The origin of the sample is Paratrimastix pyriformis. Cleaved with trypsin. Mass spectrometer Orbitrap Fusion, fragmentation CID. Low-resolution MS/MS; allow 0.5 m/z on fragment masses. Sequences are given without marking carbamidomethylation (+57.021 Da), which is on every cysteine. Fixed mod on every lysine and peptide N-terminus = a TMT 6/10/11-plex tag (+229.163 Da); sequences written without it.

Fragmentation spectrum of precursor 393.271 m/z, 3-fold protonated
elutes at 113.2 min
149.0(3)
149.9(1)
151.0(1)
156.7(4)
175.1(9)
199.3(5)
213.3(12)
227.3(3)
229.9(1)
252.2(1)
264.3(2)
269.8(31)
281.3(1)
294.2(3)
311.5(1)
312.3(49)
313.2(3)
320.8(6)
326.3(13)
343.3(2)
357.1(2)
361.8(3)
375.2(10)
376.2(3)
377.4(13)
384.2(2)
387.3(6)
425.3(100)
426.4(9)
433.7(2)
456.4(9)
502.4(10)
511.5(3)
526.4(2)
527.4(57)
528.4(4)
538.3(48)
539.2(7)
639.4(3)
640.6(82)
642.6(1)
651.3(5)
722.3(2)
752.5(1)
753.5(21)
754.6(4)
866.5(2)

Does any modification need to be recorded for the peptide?
Nope.

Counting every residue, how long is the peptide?
8 residues in total.

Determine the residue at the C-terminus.
R, that is, arginine.

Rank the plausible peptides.
LIALLIHR
Match confidence: 99%

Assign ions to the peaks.
| m/z | ion |
|---|---|
| 425.3 | y3 |
| 640.6 | b4 |
| 527.4 | b3 |
| 312.3 | y2 |
| 538.3 | y4 |
| 269.8 | y4^2+ |
| 753.5 | b5 |
| 326.3 | y5^2+ |
| 377.4 | b5^2+ |
| 213.3 | y3^2+ |
| 502.4 | b7^2+ |
| 175.1 | y1 |
| 456.4 | b2 |
| 426.4 | y3 isotope |
| 539.2 | y4 isotope |
| 320.8 | b4^2+ |
| 651.3 | y5 |
| 528.4 | b3 isotope |
| 754.6 | b5 isotope |
| 156.7 | y2^2+ |
| 361.8 | y6^2+ |
| 294.2 | y2-H2O |
| 343.3 | b1 |

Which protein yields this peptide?
Importin alpha re-exporter (PAPYR_7911, A0ABQ8UGG4), residues 815 to 822.

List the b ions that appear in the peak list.
b1, b2, b3, b4, b5 and b7.

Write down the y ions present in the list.
y1, y2, y3, y4, y5 and y6.

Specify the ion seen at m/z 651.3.
Peak m/z 651.3 -> y5: the last 5 residues (LLIHR), charge 1+.